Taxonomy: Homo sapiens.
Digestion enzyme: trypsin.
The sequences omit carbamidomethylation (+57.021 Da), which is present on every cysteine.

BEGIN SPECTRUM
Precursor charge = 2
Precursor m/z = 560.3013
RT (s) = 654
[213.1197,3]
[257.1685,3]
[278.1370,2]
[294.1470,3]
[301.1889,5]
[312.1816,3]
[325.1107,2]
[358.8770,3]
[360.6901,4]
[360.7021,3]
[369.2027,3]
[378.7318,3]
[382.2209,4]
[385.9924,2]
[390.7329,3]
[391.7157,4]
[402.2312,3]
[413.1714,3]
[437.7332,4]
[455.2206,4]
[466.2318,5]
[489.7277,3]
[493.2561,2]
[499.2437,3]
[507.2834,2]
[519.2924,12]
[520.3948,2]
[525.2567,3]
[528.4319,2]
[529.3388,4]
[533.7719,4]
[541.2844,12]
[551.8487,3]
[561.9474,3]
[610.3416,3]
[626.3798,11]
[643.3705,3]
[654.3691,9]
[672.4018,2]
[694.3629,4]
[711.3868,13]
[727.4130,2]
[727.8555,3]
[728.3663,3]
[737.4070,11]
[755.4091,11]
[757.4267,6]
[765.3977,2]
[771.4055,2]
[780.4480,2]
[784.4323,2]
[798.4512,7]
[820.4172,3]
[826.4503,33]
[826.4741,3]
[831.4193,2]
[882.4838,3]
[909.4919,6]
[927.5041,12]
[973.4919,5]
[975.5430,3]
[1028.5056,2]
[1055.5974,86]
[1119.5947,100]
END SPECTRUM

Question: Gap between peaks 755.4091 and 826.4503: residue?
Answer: They sit 71.0412 apart, and that matches alanine (A) (residue mass 71.0371).

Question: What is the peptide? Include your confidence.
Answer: {"RQQQLTAM[Oxidation]K": "99%"}

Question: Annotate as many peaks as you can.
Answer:
257.1685: a2
294.1470: y2
301.1889: y3-64
369.2027: b6-18^2+
402.2312: y4-64
466.2318: y4
541.2844: b4
654.3691: b5
737.4070: b6-18
755.4091: b6
798.4512: a7
826.4503: b7
909.4919: b8-64
973.4919: b8
1119.5947: prec

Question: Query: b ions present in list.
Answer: b4, b5, b6, b7 and b8.